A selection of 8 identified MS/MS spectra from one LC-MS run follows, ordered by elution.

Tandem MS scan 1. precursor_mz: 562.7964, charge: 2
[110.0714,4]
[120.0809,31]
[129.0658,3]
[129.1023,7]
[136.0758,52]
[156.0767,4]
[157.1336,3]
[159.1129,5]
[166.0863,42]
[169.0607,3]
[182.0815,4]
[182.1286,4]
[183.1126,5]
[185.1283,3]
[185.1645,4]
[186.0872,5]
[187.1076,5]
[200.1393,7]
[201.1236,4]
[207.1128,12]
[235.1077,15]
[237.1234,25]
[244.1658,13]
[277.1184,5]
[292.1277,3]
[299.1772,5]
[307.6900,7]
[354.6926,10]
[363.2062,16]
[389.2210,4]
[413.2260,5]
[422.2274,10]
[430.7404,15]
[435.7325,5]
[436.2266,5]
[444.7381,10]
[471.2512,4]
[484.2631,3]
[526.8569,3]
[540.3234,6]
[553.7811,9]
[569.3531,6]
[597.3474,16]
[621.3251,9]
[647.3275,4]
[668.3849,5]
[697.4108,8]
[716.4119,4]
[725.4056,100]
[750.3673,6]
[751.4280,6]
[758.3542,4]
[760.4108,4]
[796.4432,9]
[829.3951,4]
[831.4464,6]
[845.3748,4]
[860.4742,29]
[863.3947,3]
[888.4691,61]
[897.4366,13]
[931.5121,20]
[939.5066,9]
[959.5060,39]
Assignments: 166.0863 (y1+ +F) | 237.1234 (y2+ +A) | 939.5066 (y8+) | 186.0872 (b2+ +GQ) | 413.2260 (b4+ +AR) | 484.2631 (b5+ +A) | 597.3474 (b6+ +L) | 299.1772 (b6++) | 725.4056 (b7+ +Q) | 363.2062 (b7++) | 888.4691 (b8+ +Y) | 444.7381 (b8++) | 959.5060 (b9+ +A) | 169.0607 (b2-NH3+) | 354.6926 (b7-NH3++) | 435.7325 (b8-H2O++) | 436.2266 (b8-NH3++) | 471.2512 (b9-H2O++) | 569.3531 (a6+) | 697.4108 (a7+) | 860.4742 (a8+) | 931.5121 (a9+) | 157.1336 (AL-CO internal) | 185.1283 (AL internal) | 207.1128 (YA-CO internal) | 235.1077 (YA internal) | 292.1277 (QY internal) | 120.0809 (imm F) | 136.0758 (imm Y)
Potential peptides:
* GQARALQYAF	very strong
Molecular formula: C51H77N15O14
Protein: Peroxisomal bifunctional enzyme (EHHADH, Q08426)
Position in protein: 263-272
Taxon: Homo sapiens

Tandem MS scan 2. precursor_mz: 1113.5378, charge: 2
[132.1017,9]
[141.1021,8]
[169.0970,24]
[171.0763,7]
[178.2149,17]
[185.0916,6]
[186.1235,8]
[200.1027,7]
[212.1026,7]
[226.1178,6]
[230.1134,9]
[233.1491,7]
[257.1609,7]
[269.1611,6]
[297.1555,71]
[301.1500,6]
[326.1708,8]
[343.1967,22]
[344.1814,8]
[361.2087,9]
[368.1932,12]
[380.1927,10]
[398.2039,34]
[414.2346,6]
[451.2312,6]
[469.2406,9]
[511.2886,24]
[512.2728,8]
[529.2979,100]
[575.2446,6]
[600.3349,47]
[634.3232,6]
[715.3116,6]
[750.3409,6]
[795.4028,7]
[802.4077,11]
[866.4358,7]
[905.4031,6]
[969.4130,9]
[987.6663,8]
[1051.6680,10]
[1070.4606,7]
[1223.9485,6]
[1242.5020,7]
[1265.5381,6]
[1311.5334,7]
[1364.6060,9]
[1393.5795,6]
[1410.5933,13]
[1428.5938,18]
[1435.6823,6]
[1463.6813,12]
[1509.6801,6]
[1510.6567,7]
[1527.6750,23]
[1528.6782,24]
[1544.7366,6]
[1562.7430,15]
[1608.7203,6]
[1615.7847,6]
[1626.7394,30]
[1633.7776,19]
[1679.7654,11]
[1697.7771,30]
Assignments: 132.1017 (y1+ +L) | 233.1491 (y2+ +T) | 361.2087 (y3+ +Q) | 529.2979 (y5+ +PA) | 600.3349 (y6+ +A) | 969.4130 (b9+) | 1070.4606 (b10+ +T) | 1242.5020 (b12+ +GD) | 1428.5938 (b14+ +SV) | 1527.6750 (b15+ +V) | 1626.7394 (b16+ +V) | 1697.7771 (b17+ +A) | 343.1967 (y3-H2O+) | 344.1814 (y3-NH3+) | 414.2346 (y4-H2O+) | 511.2886 (y5-H2O+) | 512.2728 (y5-NH3+) | 1265.5381 (b13-CH4SO+) | 1311.5334 (b13-H2O+) | 1364.6060 (b14-CH4SO+) | 1410.5933 (b14-H2O+) | 1463.6813 (b15-CH4SO+) | 1510.6567 (b15-NH3+) | 1562.7430 (b16-CH4SO+) | 1608.7203 (b16-H2O+) | 1633.7776 (b17-CH4SO+) | 1679.7654 (b17-H2O+) | 141.1021 (AP-CO internal) | 169.0970 (AP internal) | 200.1027 (AQ internal) | 212.1026 (QT-H2O internal) | 230.1134 (QT internal) | 297.1555 (PAQ internal) | 301.1500 (AQT internal) | 368.1932 (APAQ internal) | 398.2039 (PAQT internal) | 1528.6782 (b15+ iso1)
Potential peptides:
* ENVDAM[Oxidation]GVHTGDSVVVAPAQTL	strong
Molecular formula: C93H152N26O35S
Protein: Carbamoyl-phosphate synthase [ammonia], mitochondrial (CPS1, P31327)
Position in protein: 651-672
Taxon: Homo sapiens

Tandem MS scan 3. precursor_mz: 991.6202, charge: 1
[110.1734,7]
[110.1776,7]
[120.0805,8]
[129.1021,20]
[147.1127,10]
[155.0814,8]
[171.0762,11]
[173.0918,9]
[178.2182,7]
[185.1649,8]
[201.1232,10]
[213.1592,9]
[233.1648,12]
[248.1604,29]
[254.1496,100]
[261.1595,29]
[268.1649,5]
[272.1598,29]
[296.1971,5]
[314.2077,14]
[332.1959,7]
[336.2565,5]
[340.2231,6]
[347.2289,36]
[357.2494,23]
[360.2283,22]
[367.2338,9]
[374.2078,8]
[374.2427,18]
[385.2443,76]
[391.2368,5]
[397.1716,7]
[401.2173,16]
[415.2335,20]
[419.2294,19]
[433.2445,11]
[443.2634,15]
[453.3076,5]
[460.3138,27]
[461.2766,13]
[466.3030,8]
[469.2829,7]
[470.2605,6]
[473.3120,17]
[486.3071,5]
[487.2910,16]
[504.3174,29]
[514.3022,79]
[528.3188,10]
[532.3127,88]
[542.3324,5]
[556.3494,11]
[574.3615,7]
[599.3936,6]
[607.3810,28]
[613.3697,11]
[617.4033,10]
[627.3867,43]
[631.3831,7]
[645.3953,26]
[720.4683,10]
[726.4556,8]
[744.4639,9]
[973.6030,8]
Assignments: 147.1127 (y1+ +K) | 248.1604 (y2+ +T) | 347.2289 (y3+ +V) | 460.3138 (y4+ +I) | 607.3810 (y5+ +F) | 720.4683 (y6+ +I) | 173.0918 (b2+ +AT) | 272.1598 (b3+ +V) | 385.2443 (b4+ +I) | 532.3127 (b5+ +F) | 645.3953 (b6+ +I) | 744.4639 (b7+ +V) | 129.1021 (y1-H2O+) | 367.2338 (b4-H2O+) | 514.3022 (b5-H2O+) | 627.3867 (b6-H2O+) | 726.4556 (b7-H2O+) | 357.2494 (a4+) | 504.3174 (a5+) | 617.4033 (a6+) | 973.6030 (precursor-H2O+) | 185.1649 (VI-CO internal) | 201.1232 (TV internal) | 213.1592 (VI internal) | 233.1648 (IF-CO internal) | 261.1595 (IF internal) | 296.1971 (TVI-H2O internal) | 314.2077 (TVI internal) | 360.2283 (VIF internal) | 374.2427 (IFI internal) | 461.2766 (TVIF internal) | 473.3120 (VIFI internal) | 120.0805 (imm F)
Potential peptides:
* ATVIFIVTK	very strong
Molecular formula: C48H82N10O12
Protein: UDP-glucuronosyltransferase 2B7 (UGT2B7, P16662)
Position in protein: 502-510
Taxon: Homo sapiens

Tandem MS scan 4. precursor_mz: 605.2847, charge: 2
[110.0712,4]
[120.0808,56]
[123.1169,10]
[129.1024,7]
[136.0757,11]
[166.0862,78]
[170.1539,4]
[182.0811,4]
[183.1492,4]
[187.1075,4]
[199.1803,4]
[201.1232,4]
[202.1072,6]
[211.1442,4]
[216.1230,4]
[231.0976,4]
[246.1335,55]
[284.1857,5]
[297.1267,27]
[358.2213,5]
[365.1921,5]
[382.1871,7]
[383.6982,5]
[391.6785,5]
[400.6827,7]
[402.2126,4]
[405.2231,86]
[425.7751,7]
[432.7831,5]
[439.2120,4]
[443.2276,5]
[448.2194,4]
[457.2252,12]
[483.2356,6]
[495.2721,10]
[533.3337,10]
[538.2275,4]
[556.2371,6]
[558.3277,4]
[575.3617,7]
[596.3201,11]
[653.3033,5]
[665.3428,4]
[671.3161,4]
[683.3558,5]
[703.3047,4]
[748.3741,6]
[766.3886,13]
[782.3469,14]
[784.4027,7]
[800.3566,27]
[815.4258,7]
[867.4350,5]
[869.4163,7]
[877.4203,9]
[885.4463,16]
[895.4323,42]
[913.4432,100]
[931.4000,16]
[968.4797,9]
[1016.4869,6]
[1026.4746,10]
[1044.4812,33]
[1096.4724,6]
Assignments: 166.0862 (y1+ +F) | 297.1267 (y2+ +M) | 1096.4724 (y9+) | 211.1442 (b2+ +LP) | 495.2721 (b4+ +FH) | 596.3201 (b5+ +T) | 683.3558 (b6+ +S) | 784.4027 (b7+ +T) | 913.4432 (b8+ +E) | 457.2252 (b8++) | 1044.4812 (b9+ +M) | 665.3428 (b6-H2O+) | 766.3886 (b7-H2O+) | 383.6982 (b7-H2O++) | 895.4323 (b8-H2O+) | 448.2194 (b8-H2O++) | 1026.4746 (b9-H2O+) | 183.1492 (a2+) | 885.4463 (a8+) | 1016.4869 (a9+) | 231.0976 (TE internal) | 382.1871 (PFH internal) | 483.2356 (PFHT internal) | 671.3161 (PFHTST internal) | 110.0712 (imm H) | 120.0808 (imm F)
Potential peptides:
* LPFHTSTEMF	very strong
Molecular formula: C56H80N12O16S
Protein: Short-chain dehydrogenase/reductase 3 (DHRS3, O75911)
Position in protein: 218-227
Taxon: Homo sapiens

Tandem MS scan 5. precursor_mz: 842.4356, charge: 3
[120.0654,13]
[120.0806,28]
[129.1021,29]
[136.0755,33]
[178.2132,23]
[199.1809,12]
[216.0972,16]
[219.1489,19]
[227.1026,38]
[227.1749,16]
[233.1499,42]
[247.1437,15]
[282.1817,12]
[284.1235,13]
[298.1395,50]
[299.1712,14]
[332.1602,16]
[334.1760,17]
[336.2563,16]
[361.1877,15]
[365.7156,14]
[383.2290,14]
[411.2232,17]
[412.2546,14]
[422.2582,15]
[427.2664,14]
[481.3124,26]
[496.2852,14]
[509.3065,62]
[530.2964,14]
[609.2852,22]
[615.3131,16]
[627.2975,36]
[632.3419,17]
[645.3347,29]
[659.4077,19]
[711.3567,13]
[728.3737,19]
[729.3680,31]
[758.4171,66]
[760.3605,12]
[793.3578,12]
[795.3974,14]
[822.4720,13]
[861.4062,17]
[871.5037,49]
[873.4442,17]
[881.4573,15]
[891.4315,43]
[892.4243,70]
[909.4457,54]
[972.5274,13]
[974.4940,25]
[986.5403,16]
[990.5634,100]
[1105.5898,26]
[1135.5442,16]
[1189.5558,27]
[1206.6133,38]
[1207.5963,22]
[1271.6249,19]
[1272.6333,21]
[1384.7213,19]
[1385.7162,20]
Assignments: 120.0654 (y1+ +T) | 233.1499 (y2+ +L) | 659.4077 (y6+) | 822.4720 (y7+ +Y) | 990.5634 (y9+ +PA) | 1105.5898 (y10+ +D) | 247.1437 (b2+ +VF) | 361.1877 (b3+ +N) | 632.3419 (b6+ +TGL) | 909.4457 (b9+ +GGY) | 1135.5442 (b11+ +PE) | 881.4573 (y16-H2O++) | 615.3131 (b6-NH3+) | 728.3737 (b8-H2O+) | 891.4315 (b9-H2O+) | 892.4243 (b9-NH3+) | 1189.5558 (b12-NH3+) | 219.1489 (a2+) | 199.1809 (IL-CO internal) | 216.0972 (NT internal) | 227.1026 (PE internal) | 227.1749 (IL internal) | 284.1235 (DPA internal) | 298.1395 (PEA internal) | 299.1712 (GQI internal) | 332.1602 (PAY internal) | 411.2232 (PEAI internal) | 412.2546 (GQIL internal) | 427.2664 (KGQI internal) | 627.2975 (PEAITD internal) | 645.3347 (PAYKGQ internal) | 120.0806 (imm F) | 136.0755 (imm Y)
Potential peptides:
* VFNTGLGGYPEAITDPAYKGQILT	very strong
Molecular formula: C116H177N27O36
Protein: Carbamoyl-phosphate synthase [ammonia], mitochondrial (CPS1, P31327)
Position in protein: 72-95
Taxon: Homo sapiens

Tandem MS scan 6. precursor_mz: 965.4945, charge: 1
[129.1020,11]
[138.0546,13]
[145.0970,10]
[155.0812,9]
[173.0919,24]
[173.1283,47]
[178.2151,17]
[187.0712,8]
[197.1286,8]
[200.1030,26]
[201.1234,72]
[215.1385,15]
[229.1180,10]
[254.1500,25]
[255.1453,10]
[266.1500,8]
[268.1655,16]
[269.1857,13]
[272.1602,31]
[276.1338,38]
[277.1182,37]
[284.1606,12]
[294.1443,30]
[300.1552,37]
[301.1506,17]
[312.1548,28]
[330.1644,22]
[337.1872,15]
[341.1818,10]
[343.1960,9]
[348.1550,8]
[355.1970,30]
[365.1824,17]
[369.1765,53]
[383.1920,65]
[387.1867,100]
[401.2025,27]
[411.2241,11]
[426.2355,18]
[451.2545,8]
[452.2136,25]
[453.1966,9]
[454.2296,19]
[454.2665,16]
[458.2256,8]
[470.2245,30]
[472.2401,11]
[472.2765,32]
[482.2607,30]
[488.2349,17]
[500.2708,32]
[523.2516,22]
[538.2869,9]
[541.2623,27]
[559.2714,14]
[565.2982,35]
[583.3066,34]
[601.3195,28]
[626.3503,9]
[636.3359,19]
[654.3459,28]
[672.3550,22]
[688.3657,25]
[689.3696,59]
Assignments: 294.1443 (y2+ +QF) | 365.1824 (y3+ +A) | 201.1234 (b2+ +SL) | 272.1602 (b3+ +A) | 387.1867 (b4+ +D) | 500.2708 (b5+ +L) | 601.3195 (b6+ +T) | 672.3550 (b7+ +A) | 276.1338 (y2-H2O+) | 369.1765 (b4-H2O+) | 482.2607 (b5-H2O+) | 583.3066 (b6-H2O+) | 654.3459 (b7-H2O+) | 173.1283 (a2+) | 472.2765 (a5+) | 300.1552 (LAD internal) | 301.1506 (TAQ internal) | 312.1548 (DLT-H2O internal) | 330.1644 (DLT internal) | 401.2025 (ADLT internal)
Potential peptides:
* SLADLTAQF	very strong
Molecular formula: C43H68N10O15
Protein: Protein THEMIS2 (THEMIS2, Q5TEJ8)
Position in protein: 441-449
Taxon: Homo sapiens

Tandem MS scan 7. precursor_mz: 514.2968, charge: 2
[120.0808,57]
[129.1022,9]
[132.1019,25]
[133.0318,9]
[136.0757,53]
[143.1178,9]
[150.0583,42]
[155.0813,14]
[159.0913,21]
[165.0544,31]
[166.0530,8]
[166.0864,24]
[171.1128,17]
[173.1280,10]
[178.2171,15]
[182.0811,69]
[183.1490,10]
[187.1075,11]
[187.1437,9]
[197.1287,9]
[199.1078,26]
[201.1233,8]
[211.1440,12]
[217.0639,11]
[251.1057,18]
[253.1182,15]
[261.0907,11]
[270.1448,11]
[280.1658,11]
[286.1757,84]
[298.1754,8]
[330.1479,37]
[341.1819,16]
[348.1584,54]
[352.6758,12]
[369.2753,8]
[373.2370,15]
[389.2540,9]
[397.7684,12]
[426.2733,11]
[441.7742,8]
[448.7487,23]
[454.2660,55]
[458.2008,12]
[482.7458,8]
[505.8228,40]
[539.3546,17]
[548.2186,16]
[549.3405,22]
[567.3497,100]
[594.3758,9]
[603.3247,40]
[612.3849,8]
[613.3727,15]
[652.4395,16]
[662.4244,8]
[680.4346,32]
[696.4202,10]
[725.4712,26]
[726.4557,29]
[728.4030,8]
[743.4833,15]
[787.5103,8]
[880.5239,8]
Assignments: 150.0583 (y1+ +M) | 251.1057 (y2+ +T) | 348.1584 (y3+ +P) | 211.1440 (b2+ +IP) | 454.2660 (b5+ +ATA) | 567.3497 (b6+ +L) | 680.4346 (b7+ +L) | 330.1479 (y3-H2O+) | 728.4030 (y7-H2O+) | 549.3405 (b6-H2O+) | 662.4244 (b7-H2O+) | 183.1490 (a2+) | 426.2733 (a5+) | 539.3546 (a6+) | 652.4395 (a7+) | 270.1448 (PAT internal) | 286.1757 (TAL internal) | 341.1819 (PATA internal)
Potential peptides:
* IPATALLPTM	very strong
Molecular formula: C47H82N10O13S
Protein: Splicing factor U2AF 65 kDa subunit (U2AF2, P26368)
Position in protein: 116-125
Taxon: Homo sapiens

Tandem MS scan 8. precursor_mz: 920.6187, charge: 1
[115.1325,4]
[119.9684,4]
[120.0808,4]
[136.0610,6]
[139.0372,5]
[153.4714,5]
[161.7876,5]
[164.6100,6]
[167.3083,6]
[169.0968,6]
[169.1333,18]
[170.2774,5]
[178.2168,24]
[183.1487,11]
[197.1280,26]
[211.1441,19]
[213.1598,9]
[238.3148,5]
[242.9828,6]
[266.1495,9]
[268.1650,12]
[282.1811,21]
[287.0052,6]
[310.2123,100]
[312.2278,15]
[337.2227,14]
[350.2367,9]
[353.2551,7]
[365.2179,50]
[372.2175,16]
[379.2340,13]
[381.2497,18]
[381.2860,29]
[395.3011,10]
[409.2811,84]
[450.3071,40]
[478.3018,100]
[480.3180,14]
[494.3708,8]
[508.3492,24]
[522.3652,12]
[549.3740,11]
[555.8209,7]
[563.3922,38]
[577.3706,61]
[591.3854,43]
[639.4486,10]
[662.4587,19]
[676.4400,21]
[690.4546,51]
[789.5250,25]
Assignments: 639.4486 (y6+) | 211.1441 (b2+ +LP) | 282.1811 (b3+ +A) | 379.2340 (b4+ +P) | 478.3018 (b5+ +V) | 591.3854 (b6+ +L) | 690.4546 (b7+ +V) | 789.5250 (b8+ +V) | 213.1598 (y2-H2O+) | 312.2278 (y3-H2O+) | 183.1487 (a2+) | 450.3071 (a5+) | 563.3922 (a6+) | 662.4587 (a7+) | 266.1495 (PAP internal) | 268.1650 (APV internal) | 310.2123 (PVL internal) | 365.2179 (PAPV internal) | 381.2497 (APVL internal) | 409.2811 (PVLV internal) | 508.3492 (PVLVV internal) | 577.3706 (PAPVLV internal)
Potential peptides:
* LPAPVLVVL	very strong
Molecular formula: C46H81N9O10
Protein: Rho GTPase-activating protein 4 (ARHGAP4, P98171)
Position in protein: 624-632
Taxon: Homo sapiens

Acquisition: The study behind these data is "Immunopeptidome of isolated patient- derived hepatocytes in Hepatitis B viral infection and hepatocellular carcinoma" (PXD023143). The sample under study is from Homo sapiens. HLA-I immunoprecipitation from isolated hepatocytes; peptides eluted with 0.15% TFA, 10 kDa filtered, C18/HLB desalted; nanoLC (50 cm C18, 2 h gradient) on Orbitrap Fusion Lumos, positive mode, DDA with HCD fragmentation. Recorded for this sample: extract: HLA-I bound peptides (immunoprecipitation). No enzymatic digestion preceded the measurement of these peptides. The spectra come from Orbitrap Fusion Lumos, and fragmentation was by HCD.